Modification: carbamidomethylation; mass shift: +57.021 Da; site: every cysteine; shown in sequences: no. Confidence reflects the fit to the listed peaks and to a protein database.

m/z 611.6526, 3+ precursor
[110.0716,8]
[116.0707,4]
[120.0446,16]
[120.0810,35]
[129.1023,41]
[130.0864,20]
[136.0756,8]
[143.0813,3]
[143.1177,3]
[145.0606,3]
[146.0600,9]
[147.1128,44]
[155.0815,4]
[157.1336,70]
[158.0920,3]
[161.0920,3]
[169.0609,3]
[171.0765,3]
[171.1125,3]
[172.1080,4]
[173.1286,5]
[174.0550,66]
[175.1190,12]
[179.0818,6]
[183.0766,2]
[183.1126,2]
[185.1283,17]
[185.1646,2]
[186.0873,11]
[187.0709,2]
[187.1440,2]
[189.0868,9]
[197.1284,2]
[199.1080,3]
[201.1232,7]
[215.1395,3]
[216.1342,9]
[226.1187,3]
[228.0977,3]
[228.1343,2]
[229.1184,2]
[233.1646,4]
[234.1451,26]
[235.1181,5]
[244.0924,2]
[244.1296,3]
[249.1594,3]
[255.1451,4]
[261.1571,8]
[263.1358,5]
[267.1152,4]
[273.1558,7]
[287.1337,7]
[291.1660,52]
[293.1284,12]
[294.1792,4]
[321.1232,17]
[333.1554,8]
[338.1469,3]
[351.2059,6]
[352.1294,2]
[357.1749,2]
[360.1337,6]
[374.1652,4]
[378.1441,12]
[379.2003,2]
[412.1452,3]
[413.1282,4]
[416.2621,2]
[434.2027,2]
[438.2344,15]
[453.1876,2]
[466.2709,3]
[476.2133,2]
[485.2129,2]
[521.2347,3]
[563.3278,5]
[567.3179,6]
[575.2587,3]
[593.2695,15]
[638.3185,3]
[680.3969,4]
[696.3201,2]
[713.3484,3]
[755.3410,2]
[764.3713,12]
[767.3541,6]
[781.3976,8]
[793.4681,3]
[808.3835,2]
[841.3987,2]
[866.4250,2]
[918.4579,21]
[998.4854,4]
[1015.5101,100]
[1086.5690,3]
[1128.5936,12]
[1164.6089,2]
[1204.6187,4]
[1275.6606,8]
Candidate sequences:
1. AISTGQFLPHW[Dioxidation]FLQR: 0.90
Modifications: dioxidation on W11
Formula: C86H125N23O22
Theoretical neutral mass: 1831.9370 Da
Precursor mass error: -0.5 ppm
Intensity explained: 36%
Measured neutral mass: 1831.936 Da
Residues the ladder does not order: A1-I2, S3-Q6, L13-Q14
What each peak is:
- imm. H, 110.0716
- imm. F, 120.0810
- a2, 157.1336
- y1-NH3, 158.0920
- y1, 175.1190
- b2, 185.1283
- int TGQ, 287.1337
- int GQF, 333.1554
- int STGQ, 374.1652
- y3, 416.2621
- int TGQF, 434.2027
- int PHW[Dioxidation], 453.1876
- y4, 563.3278
- y5-NH3, 764.3713
- y5, 781.3976
- int PHW[Dioxidation]FLQ, 841.3987
- y6, 918.4579
- y7-NH3, 998.4854
- y7, 1015.5101
- y8, 1128.5936
- y9, 1275.6606

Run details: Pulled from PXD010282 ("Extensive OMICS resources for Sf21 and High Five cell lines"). Organisms in this study: Spodoptera frugiperda and Trichoplusia ni. Recorded for this sample: strain: Sf21; material: cells; extract: tryptic peptides, high pH reversed-phase prefractionated; method: MaxQuant Andromeda peak list, HCD FTMS. Proteins were digested with trypsin. Peaks come from MaxQuant's processed lists, in which most multiply charged fragments are given as 1+.